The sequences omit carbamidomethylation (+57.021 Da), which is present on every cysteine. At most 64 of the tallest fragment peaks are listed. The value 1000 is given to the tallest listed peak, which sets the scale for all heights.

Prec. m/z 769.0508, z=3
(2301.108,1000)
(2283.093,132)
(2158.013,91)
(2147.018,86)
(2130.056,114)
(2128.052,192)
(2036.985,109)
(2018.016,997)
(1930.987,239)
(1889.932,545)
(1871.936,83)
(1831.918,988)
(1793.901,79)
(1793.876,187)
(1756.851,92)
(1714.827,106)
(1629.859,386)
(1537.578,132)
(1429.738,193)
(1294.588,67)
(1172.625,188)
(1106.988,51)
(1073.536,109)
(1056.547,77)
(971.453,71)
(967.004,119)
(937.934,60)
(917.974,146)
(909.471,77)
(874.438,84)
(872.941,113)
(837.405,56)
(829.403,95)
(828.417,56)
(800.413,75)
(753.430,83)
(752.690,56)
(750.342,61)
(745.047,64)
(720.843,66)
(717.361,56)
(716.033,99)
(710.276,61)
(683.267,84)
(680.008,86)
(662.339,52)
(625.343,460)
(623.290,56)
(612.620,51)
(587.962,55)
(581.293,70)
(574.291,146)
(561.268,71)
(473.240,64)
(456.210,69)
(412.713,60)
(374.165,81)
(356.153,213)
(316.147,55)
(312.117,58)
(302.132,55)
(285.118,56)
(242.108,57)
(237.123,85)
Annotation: 625.343 = y6, 753.430 = y7, 1172.625 = y10, 1429.738 = y12, 872.941 = y15^2+, 1831.918 = y16, 1930.987 = y17, 2018.016 = y18, 1073.536 = y19^2+, 716.033 = y19^3+, 374.165 = b4, 473.240 = b5, 2130.056 = b20, 2128.052 = y19-18, 356.153 = b4-18, 456.210 = b5-17
First choice: ASQSVSSN[+0.9840]LAWYQQKPGQAPR with an M+1 precursor 80% / something else 20%
Neutral mass: 2304.131 Da (M+1 peak)

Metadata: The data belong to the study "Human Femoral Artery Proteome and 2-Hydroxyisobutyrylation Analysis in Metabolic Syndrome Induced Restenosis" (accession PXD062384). The sample is from Homo sapiens. Proteolysis: trypsin. Run on timsTOF Pro. Peaks come from MaxQuant's processed lists, in which most multiply charged fragments are given as 1+.